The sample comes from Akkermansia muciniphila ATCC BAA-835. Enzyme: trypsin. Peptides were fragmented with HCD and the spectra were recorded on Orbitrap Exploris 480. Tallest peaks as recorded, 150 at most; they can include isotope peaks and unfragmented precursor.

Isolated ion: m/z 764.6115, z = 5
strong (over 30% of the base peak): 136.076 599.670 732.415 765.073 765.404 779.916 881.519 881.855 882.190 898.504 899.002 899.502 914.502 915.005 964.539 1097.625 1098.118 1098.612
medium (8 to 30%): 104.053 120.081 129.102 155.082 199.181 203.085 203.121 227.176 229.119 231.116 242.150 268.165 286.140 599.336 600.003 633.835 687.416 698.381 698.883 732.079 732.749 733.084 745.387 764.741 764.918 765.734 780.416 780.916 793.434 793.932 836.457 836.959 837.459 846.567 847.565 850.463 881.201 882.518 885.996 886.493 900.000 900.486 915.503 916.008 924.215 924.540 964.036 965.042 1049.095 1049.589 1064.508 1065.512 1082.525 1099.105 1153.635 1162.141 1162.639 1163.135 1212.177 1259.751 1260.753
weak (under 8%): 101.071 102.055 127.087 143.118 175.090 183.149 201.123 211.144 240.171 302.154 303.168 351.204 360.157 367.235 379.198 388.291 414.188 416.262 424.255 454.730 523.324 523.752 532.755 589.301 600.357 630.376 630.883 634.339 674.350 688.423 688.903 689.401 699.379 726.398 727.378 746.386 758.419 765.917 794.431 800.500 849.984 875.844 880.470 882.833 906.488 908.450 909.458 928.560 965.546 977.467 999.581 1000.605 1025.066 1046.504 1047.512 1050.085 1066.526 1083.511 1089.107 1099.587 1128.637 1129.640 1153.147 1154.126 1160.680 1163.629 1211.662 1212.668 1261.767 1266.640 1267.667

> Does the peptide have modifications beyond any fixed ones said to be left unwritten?
None.

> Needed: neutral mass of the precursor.
3818.021 Da, from (m/z − 1.00728) × 5.

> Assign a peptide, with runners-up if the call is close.
LLGEGGFAYSSLAMVEPGIVGVLYEENQEHIKKLK
Confidence: near certain, 99%

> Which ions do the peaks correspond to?
101.071 imm. Q | 102.055 imm. E | 104.053 imm. M | 120.081 imm. F | 129.102 y1-H2O | 136.076 imm. Y | 199.181 a2 | 227.176 b2 | 268.165 internal PGI | 302.154 internal AMV | 360.157 internal MVE | 367.235 internal PGIV | 388.291 y3 | 424.255 internal PGIVG | 523.324 internal PGIVGV | 674.350 b7 | 698.381 y11^2+ | 698.883 y11^2+ iso1 | 699.379 y11^2+ iso2 | 727.378 b8-H2O | 732.079 y19^3+ | 732.415 y19^3+ iso1 | 732.749 y19^3+ iso2 | 733.084 y19^3+ iso3 | 745.387 b8 | 746.386 b8 iso1 | 779.916 y12^2+ | 780.416 y12^2+ iso1 | 780.916 y12^2+ iso2 | 836.457 y13^2+ | 836.959 y13^2+ iso1 | 885.996 y14^2+ | 886.493 y14^2+ iso1 | 908.450 b9 | 909.458 b9 iso1 | 914.502 y15^2+ | 915.005 y15^2+ iso1 | 915.503 y15^2+ iso2 | 916.008 y15^2+ iso3 | 964.036 y16^2+ | 964.539 y16^2+ iso1 | 965.042 y16^2+ iso2 | 965.546 y16^2+ iso3 | 977.467 b10-H2O | 1049.095 y18^2+ | 1049.589 y18^2+ iso1 | 1050.085 y18^2+ iso2 | 1064.508 b11-H2O | 1065.512 b11-H2O iso1 | 1082.525 b11 | 1089.107 y19-NH3^2+ | 1097.625 y19^2+ | 1098.118 y19^2+ iso1 | 1098.612 y19^2+ iso2 | 1099.105 y19^2+ iso3 | 1153.635 y20-NH3^2+ | 1162.141 y20^2+ | 1162.639 y20^2+ iso1 | 1163.135 y20^2+ iso2 | 1163.629 y20^2+ iso3 | 1211.662 y21^2+ | 1266.640 b13
Likely co-fragmented peptide: GDIQPGIRLPLVPLAEEKEAQLSALLQR, 4+, precursor 764.44. Ions: 286.140 b3 | 416.262 y3 | 687.416 y6 | 800.500 y7 | 837.459 b8 | 928.560 y8 | 1128.637 y10 | 1160.680 b11 | 1259.751 b12